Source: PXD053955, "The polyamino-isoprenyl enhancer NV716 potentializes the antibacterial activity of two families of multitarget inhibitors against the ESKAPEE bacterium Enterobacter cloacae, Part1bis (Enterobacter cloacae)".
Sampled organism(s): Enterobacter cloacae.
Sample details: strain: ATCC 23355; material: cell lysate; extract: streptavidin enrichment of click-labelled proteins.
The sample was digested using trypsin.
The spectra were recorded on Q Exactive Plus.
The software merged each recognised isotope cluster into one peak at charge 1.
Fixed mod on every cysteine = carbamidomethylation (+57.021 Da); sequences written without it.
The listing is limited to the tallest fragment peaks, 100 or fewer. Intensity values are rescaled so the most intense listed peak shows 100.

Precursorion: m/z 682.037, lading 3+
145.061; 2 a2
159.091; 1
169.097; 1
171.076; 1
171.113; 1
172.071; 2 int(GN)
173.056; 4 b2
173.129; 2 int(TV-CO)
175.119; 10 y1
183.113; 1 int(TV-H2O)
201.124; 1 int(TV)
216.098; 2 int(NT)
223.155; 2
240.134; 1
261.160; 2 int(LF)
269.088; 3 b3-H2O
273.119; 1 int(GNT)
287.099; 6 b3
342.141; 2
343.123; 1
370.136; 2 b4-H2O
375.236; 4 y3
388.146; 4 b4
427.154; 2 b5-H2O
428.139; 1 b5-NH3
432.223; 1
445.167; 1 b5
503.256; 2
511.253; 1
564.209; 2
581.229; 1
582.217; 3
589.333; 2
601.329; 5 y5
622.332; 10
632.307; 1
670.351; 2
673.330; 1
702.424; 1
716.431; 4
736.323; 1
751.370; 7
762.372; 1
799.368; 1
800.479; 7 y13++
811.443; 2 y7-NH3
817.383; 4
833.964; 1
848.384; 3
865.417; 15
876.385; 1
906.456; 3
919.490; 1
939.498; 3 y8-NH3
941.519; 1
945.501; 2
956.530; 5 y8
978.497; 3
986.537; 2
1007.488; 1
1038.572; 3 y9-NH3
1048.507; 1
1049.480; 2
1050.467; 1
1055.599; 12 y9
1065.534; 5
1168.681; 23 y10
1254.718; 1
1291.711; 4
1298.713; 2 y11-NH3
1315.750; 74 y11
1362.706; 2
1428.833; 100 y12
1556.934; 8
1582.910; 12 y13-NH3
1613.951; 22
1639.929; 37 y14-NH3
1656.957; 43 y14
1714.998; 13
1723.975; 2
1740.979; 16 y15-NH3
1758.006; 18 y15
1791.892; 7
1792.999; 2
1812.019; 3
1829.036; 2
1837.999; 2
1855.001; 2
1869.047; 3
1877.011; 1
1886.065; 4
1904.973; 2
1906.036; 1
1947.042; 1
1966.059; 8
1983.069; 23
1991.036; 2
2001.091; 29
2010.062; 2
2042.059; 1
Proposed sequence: DGNTGK(+43.01)LFIVQARPETVR
Match probability: 0.90
Theoretical neutral mass: 2043.0861 Da | Cleavages seen: 12 of 17 | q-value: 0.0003 | Observed mass: 2043.089 Da | Residues whose order the peaks leave open: D1-G2, Q11-R13, P14-E15, T16-V17